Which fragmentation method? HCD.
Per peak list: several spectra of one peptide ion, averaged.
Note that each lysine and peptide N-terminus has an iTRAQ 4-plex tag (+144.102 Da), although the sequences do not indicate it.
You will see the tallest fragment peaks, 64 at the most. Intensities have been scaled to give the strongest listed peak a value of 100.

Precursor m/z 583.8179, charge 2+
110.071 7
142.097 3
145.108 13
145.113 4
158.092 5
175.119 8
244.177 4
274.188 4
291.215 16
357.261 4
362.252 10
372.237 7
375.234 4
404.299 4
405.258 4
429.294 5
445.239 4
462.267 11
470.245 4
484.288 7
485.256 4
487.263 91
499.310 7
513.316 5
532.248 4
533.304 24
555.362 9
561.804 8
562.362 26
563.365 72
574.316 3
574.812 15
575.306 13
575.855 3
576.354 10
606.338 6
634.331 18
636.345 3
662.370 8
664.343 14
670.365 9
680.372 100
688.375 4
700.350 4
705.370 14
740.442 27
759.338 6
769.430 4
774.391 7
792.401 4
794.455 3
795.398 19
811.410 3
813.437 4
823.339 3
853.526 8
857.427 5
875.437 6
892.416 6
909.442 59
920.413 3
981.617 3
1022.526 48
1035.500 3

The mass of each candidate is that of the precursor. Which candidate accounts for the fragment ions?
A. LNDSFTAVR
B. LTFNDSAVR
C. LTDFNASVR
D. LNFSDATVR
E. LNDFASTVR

The answer is E, LNDFASTVR.

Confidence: almost certain, 99%
Ion assignments:
y_6	680.372
b_3	487.263
y_8	909.442
y_5	533.304
y_7	795.398
b_4	634.331
prec-H2O++	574.812
b_5	705.370
prec-NH3++	575.306
whole tag	145.108
y_4	462.267
y_1	175.119
b_2	372.237
b_6-H2O	774.391
b_7-H2O	875.437
a_4	606.338
y_8-NH3	892.416
y_1-NH3	158.092
y_2	274.188
y_3	375.234
b_6	792.401
y_4-NH3	445.239